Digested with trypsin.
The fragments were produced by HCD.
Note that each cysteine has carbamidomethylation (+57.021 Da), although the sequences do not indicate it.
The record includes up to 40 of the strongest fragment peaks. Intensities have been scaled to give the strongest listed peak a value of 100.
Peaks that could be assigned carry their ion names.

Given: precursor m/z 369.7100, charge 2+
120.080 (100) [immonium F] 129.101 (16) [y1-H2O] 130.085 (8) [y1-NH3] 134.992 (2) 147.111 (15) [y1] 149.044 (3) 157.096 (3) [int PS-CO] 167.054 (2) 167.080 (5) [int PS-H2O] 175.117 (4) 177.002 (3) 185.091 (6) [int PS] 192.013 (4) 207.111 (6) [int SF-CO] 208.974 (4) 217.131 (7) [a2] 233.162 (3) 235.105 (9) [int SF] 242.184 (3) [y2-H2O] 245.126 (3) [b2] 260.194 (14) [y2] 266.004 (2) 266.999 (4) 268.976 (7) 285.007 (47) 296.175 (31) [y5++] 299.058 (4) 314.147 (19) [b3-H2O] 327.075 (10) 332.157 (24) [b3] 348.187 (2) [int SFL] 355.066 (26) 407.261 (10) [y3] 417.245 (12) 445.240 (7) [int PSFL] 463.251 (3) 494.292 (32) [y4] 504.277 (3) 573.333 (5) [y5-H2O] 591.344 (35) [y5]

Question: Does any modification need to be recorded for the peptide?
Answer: No, none.

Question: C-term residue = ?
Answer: Residue: lysine (K).

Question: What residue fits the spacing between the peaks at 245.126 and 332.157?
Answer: The observed gap, 87.031, agrees with the residue mass of serine (S), 87.032.

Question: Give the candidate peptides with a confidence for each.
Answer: FPSFLK
How sure: very strong, 99%

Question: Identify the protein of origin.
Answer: RNA-binding protein 42 (RBM42, Q9BTD8), residues 404 to 409.